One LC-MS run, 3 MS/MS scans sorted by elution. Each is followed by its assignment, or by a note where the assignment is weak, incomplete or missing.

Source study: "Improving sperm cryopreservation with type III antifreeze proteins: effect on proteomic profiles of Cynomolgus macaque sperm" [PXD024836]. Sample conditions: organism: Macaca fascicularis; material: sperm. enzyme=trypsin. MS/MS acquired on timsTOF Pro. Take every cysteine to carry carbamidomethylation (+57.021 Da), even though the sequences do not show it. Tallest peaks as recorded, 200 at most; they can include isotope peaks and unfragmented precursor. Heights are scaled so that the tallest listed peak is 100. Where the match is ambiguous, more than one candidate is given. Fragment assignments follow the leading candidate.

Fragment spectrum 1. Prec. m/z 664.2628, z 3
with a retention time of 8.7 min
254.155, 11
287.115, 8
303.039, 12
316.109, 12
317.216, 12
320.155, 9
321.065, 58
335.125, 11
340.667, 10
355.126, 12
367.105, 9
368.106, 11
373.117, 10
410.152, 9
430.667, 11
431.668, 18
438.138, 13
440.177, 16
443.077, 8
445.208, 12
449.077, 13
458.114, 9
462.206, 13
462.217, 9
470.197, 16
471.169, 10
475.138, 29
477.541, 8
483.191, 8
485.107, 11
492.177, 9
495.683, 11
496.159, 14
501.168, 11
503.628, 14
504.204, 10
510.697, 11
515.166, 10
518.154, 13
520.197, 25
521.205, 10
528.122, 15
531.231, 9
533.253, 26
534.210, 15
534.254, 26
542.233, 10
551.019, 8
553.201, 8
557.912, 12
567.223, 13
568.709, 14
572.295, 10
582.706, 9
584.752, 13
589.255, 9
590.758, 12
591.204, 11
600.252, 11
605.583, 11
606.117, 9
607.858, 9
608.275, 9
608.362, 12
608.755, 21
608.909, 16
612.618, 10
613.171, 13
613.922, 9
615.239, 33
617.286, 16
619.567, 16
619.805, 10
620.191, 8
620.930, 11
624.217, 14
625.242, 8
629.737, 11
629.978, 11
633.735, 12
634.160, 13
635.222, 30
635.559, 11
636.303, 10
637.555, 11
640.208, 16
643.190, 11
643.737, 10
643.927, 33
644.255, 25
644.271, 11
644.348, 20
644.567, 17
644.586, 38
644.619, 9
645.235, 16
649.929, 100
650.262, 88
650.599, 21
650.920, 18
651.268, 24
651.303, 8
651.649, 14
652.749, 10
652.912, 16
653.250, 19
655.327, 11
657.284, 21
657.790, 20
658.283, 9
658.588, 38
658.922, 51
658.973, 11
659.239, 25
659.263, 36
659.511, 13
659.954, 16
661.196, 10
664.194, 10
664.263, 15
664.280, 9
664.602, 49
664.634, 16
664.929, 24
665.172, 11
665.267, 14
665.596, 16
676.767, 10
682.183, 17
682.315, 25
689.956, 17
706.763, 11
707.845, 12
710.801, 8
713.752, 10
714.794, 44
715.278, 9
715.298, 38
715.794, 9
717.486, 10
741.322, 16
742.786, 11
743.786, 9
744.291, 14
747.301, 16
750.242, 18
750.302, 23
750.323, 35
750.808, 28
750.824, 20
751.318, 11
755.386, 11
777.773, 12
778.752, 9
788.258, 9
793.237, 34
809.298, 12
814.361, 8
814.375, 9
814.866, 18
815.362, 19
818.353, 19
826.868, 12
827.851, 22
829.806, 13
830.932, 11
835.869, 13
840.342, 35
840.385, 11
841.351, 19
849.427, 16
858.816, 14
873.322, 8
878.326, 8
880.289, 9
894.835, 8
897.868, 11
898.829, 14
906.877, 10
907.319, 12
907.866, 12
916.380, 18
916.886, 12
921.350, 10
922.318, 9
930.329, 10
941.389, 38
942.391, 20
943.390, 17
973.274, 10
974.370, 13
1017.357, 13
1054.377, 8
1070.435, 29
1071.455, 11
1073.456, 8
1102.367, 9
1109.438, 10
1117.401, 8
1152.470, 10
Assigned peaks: 462.217: y4+ | 533.253: y5+ | 340.667: y6++ | 840.342: y7+ | 941.389: y8+ | 1070.435: y9+ | 835.869: y14++ | 321.065: b2+ | 520.197: b4+ | 635.222: b5+ | 750.242: b6+ | 921.350: b7+ | 829.806: b13++ | 462.206: y8-H2O++ | 826.868: y14-H2O++ | 906.877: y15-H2O++ | 567.223: b9-H2O++ | 658.588: parent-NH3+++ | 664.263: parent+++ | 521.205: b4+ isotope | 658.922: parent-NH3+++ isotope | 841.351: y7+ isotope | 942.391: y8+ isotope | 943.390: y8+ 2nd isotope
Peptide call: CCKADDK[Carbamyl]ETCFAEEGK [about even, 45%] or CCK[Carbamyl]ADDKETCFAEEGK [about even, 40%]
Too few site-determining ions to place the modification firmly.

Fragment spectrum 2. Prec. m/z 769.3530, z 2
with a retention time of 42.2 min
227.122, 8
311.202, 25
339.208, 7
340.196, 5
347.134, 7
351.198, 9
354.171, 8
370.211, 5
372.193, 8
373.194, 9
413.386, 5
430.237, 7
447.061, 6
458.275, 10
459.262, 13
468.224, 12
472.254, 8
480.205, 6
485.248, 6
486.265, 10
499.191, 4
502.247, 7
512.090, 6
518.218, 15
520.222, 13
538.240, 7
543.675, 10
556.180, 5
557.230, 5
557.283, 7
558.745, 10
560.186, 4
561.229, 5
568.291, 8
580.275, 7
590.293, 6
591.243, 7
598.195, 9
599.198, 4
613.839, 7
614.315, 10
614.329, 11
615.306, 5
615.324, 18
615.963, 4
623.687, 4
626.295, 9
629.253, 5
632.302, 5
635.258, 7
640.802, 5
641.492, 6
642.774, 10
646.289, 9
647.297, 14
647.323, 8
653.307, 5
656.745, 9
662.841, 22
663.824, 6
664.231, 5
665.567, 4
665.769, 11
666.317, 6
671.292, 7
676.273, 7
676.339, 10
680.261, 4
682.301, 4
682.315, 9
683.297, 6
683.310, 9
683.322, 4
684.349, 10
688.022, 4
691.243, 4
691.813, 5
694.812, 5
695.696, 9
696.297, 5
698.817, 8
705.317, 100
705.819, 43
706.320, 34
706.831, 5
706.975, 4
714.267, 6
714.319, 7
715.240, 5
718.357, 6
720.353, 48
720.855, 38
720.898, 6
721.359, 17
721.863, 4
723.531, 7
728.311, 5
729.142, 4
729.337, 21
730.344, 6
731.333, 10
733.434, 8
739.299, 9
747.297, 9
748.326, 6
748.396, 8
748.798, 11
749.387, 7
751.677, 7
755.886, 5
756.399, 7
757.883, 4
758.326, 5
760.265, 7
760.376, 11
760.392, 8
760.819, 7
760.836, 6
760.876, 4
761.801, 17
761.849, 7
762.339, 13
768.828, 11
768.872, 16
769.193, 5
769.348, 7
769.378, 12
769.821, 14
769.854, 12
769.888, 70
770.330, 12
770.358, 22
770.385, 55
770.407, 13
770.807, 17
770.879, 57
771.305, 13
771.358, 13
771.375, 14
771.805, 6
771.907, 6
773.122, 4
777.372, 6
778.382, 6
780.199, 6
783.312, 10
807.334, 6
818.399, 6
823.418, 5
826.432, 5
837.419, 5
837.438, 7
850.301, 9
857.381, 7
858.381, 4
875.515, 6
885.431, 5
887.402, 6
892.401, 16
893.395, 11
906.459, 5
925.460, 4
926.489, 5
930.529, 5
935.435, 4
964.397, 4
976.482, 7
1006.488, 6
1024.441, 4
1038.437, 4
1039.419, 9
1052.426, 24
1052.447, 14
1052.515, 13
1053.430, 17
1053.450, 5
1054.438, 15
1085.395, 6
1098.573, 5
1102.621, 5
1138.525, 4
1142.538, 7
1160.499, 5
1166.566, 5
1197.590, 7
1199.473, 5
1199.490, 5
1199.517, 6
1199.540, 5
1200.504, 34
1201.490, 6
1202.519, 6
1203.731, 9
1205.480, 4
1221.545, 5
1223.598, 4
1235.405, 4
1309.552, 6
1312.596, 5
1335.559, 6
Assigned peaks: 372.193: y3+ | 614.329: y5+ | 729.337: y6+ | 892.401: y7+ | 1052.447: y8+ | 1199.517: y9+ | 1312.596: y10+ | 705.317: y11++ | 339.208: b4+ | 486.265: b5+ | 646.289: b6+ | 518.218: y8-NH3++ | 591.243: y9-H2O++ | 311.202: a4+ | 760.836: parent-NH3++ | 769.348: parent++ | 705.819: y11++ isotope | 706.320: y11++ 2nd isotope | 730.344: y6+ isotope | 769.854: parent++ isotope | 770.358: parent++ 2nd isotope | 1053.450: y8+ isotope
Peptide call: GAPIFCYDEINT[Dehydrated]R [more likely than not, 80%] or GAPIFCYDE[Dehydrated]INTR [less likely, 5%]
Too few site-determining ions to place the modification firmly.

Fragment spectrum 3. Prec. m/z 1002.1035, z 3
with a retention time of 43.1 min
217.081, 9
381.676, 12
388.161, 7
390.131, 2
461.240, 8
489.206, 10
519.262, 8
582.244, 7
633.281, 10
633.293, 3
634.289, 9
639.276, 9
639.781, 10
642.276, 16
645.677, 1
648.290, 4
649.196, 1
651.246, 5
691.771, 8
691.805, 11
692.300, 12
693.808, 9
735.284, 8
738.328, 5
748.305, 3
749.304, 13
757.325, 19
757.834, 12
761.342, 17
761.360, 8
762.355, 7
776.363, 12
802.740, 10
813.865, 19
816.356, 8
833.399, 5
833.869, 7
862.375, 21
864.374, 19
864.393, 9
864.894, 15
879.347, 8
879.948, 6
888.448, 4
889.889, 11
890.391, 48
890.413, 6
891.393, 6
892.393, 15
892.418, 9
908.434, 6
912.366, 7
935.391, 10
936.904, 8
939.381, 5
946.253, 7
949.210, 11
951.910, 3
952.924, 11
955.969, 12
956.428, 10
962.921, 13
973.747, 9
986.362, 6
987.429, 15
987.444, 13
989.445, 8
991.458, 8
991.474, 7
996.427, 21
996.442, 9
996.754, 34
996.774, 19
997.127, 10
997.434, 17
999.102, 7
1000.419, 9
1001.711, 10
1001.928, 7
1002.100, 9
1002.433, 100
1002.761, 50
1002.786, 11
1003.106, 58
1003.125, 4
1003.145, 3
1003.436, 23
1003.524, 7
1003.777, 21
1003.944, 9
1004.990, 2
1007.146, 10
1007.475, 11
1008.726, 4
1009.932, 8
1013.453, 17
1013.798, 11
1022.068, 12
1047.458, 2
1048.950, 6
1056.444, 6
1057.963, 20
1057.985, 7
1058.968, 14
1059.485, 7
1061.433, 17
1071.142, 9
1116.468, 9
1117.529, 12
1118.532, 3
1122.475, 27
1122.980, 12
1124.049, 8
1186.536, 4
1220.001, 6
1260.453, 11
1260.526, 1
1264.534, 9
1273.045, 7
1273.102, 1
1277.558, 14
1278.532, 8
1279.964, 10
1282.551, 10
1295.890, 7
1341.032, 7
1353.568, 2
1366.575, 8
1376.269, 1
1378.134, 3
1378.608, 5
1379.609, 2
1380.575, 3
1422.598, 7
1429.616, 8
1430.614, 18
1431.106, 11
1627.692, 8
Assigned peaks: 633.293: y5+ | 761.360: y6+ | 890.391: y7+ | 1117.529: y9+ | 1277.558: y10+ | 639.276: y10++ | 1378.608: y11+ | 862.375: y14++ | 1048.950: y17++ | 908.434: b8+ | 691.805: b12++ | 757.325: b13++ | 813.865: b14++ | 864.393: b15++ | 1057.963: b18++ | 1122.475: b19++ | 1186.536: b20++ | 1429.616: b24++ | 1260.526: y10-NH3+ | 1380.575: y23-H2O++ | 1264.534: b11-NH3+ | 935.391: b16-H2O++ | 996.442: parent-NH3+++ | 388.161: CQV internal | 639.781: y10++ isotope | 692.300: b12++ isotope | 864.894: b15++ isotope | 891.393: y7+ isotope | 996.774: parent-NH3+++ isotope | 1118.532: y9+ isotope | 1122.980: b19++ isotope | 1379.609: y11+ isotope
Peptide call: ILVENSDHEEDTMLTCQVEQDGWQK [more likely than not, 65%]